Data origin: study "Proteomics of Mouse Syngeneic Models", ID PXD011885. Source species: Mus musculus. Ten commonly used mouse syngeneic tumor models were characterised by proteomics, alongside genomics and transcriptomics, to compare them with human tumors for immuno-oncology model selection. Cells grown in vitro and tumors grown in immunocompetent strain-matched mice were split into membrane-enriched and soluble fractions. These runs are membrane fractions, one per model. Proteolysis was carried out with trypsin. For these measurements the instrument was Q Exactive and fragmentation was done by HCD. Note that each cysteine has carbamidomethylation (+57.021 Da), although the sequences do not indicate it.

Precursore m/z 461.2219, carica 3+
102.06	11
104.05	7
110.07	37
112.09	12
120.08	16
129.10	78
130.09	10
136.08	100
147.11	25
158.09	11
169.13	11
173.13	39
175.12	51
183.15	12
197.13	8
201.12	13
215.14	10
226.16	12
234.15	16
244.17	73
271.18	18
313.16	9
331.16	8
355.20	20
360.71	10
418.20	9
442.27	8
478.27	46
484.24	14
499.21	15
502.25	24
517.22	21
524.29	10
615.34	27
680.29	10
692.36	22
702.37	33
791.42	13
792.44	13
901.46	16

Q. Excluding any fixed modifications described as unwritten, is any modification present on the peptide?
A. Nope.

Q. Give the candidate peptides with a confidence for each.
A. KDEGSYSLEEPK, probability 99%

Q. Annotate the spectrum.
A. 147.11 is y1, 244.17 is y2, 502.25 is y4, 615.34 is y5, 702.37 is y6, 517.22 is b5, 680.29 is b6, 129.10 is y1-H2O, 130.09 is y1-NH3, 226.16 is y2-H2O, 355.20 is y3-H2O, 484.24 is y4-H2O, 499.21 is b5-H2O, 173.13 is int. SL-CO, 201.12 is int. SL, 102.06 is immonium E, 136.08 is immonium Y

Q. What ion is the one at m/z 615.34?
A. The ion y5 accounts for m/z 615.34: the last 5 residues (LEEPK), charge 1+.